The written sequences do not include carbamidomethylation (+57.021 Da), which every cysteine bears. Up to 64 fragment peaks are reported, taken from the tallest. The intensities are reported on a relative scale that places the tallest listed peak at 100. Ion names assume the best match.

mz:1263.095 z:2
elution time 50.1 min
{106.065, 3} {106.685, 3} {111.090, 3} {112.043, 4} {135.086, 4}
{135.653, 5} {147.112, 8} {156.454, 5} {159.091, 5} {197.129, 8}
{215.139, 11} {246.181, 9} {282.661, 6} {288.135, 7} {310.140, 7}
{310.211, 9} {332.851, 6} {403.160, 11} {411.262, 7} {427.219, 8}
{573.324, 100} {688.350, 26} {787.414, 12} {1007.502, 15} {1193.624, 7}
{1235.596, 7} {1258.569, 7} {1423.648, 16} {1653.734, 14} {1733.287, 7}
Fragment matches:
y1 +K: 147.112
y2 +V: 246.181
y5 +PTE: 573.324
y6 +D: 688.350
y7 +V: 787.414
y9 +GY: 1007.502
y11 +NN: 1235.596
y13 +GM: 1423.648
y15 +TE: 1653.734
b2 +LT: 215.139
b2-H2O: 197.129
b3-H2O: 310.211
b4-H2O: 411.262
int. TW: 288.135
int. TWD: 403.160
int. PTEV: 427.219
imm W: 159.091
Ranked matches:
- LTLTWDAATEGMNNGYVDPTEVK	fairly confident
Explained intensity: 80%
Cleavages seen: 10 of 22
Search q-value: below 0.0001
Neutral mass: 2524.175 Da

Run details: Sample source (organism): Prevotella intermedia ATCC 25611 = DSM 20706. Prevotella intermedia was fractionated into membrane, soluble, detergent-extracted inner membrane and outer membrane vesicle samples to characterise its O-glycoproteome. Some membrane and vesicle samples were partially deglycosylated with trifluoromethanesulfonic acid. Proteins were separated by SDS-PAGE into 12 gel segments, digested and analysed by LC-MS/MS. Sample conditions: strain: ATCC 25611. Protein cleavage by trypsin. Acquisition was done on Orbitrap Fusion Lumos.